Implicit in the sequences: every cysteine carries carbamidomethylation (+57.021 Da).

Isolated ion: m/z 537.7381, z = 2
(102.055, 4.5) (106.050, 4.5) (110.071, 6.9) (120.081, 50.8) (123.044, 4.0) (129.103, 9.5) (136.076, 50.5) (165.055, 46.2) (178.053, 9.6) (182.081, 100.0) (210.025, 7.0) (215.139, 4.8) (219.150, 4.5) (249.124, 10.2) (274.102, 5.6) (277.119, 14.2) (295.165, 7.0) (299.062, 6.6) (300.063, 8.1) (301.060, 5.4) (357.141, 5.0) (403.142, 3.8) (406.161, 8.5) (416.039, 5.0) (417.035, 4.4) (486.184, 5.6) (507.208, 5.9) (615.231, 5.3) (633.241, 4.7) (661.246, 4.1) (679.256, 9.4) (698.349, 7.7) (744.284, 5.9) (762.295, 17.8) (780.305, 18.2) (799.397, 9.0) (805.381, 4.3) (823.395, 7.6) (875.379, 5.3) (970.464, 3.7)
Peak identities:
- imm(E), 102.055
- imm(F), 120.081
- imm(Y), 136.076
- y1+, 182.081
- internal-TL, 215.139
- a2+, 249.124
- internal-TGD, 274.102
- b2+, 277.119
- y2+, 295.165
- b3+, 406.161
- b4+, 507.208
- b6-H2O+, 661.246
- b6+, 679.256
- b7-H2O+, 762.295
- b7+, 780.305
- b8-H2O+, 875.379
Sequence: FEETGDTLY (0.99)
Molecular formula: C48H67N9O19; Mass error: +5.9 ppm; Explained intensity: 63%; Cleavages seen: 6 of 8; Species: Homo sapiens; Precursor neutral mass: 1073.462 Da

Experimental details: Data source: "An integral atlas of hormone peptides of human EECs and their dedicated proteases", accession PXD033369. Source species: Homo sapiens. Sample conditions: genotype: wild type. No protease was used to prepare these peptides. These spectra were measured on Orbitrap Exploris 480.